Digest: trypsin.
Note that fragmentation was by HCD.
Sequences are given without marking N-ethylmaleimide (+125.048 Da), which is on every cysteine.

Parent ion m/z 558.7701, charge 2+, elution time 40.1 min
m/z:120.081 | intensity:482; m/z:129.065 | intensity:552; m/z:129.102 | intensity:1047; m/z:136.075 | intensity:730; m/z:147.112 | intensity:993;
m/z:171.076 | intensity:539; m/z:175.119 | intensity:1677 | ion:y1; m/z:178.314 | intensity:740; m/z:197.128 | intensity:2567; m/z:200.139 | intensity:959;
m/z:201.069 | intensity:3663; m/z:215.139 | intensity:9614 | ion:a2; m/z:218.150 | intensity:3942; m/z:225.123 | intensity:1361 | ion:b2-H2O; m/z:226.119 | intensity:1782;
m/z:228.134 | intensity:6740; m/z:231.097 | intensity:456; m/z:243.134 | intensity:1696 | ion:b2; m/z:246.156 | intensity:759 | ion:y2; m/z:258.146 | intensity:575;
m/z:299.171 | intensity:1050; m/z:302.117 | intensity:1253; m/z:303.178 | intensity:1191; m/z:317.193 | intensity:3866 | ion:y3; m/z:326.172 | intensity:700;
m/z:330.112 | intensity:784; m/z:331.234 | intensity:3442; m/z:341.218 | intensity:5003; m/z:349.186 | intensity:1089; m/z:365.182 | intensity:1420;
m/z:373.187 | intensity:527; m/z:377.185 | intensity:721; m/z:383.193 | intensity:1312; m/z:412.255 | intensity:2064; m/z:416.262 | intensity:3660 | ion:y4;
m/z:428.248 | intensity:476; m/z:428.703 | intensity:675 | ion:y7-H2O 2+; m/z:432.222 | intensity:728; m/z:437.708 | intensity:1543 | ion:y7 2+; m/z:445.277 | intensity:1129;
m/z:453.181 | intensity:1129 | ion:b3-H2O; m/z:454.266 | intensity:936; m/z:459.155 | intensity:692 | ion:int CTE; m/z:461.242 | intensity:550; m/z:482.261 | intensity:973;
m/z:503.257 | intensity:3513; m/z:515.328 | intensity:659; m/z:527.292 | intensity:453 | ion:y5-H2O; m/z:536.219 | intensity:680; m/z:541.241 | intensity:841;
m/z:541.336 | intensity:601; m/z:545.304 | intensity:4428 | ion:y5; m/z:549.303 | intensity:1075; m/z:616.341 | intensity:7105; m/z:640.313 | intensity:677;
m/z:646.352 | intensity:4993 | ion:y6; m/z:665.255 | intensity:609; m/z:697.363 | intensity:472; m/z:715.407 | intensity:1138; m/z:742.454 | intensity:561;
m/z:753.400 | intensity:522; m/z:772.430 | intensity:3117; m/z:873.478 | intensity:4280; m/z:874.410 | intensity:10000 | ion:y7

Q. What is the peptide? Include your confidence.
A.
* EICTEVAAR (prob. 99%)

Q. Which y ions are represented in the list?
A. y1, y2, y3, y4, y5, y6 and y7.

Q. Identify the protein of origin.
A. RHTO0S10e05688g1_1 (RHTO0S_10e05688g, A0A061B6Z9, Rhodotorula toruloides), residues 111 to 119 (not unique: other genes encoding it, 3).

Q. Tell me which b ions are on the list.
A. b2.

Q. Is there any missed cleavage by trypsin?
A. No missed cleavages.